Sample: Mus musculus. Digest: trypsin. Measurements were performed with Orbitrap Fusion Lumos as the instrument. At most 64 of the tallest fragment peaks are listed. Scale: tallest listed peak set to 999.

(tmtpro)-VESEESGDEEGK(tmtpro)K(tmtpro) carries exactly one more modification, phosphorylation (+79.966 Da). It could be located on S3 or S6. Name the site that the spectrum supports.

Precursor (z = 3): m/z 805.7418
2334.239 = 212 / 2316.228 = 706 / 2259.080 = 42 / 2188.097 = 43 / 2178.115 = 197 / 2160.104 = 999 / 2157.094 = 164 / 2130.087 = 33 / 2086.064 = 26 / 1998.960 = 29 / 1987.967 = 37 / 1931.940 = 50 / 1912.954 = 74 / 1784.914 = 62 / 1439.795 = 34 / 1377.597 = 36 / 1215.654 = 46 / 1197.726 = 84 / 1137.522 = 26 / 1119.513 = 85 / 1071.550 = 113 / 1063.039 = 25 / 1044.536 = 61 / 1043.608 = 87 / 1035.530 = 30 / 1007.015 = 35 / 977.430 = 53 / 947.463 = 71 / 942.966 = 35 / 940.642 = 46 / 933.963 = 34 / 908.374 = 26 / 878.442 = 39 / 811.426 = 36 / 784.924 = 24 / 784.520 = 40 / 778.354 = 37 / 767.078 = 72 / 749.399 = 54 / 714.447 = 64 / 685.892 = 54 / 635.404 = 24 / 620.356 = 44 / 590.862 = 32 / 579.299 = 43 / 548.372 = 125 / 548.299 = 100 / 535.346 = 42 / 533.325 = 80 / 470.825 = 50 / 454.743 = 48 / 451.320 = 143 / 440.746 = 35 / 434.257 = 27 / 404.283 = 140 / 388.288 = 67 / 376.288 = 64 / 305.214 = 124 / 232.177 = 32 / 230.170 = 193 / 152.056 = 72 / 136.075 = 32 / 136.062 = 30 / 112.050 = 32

The evidence from b3 at 620.356, b4 at 749.399 and b5 at 878.442 fits S6 and not S3. S6 is the modified position, so the peptide reads (tmtpro)-VESEES(ph)GDEEGK(tmtpro)K(tmtpro).

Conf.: 99%
Fragment assignments: tag ion 305.21; a1 376.29; b1 404.28; y1 451.32; y3²⁺ 470.83; b2 533.33; y4²⁺ 535.35; y5-H2O²⁺ 590.86; b3 620.36; y7²⁺ 685.89; b4 749.40; y9-H3PO4²⁺ 784.92; b5 878.44; b12-H3PO4²⁺ 933.96; y3 940.64; b6-H3PO4 947.46; b8-H3PO4 1119.51; b10-H3PO4 1377.60; y8-H3PO4 1439.80; y11-H3PO4 1784.91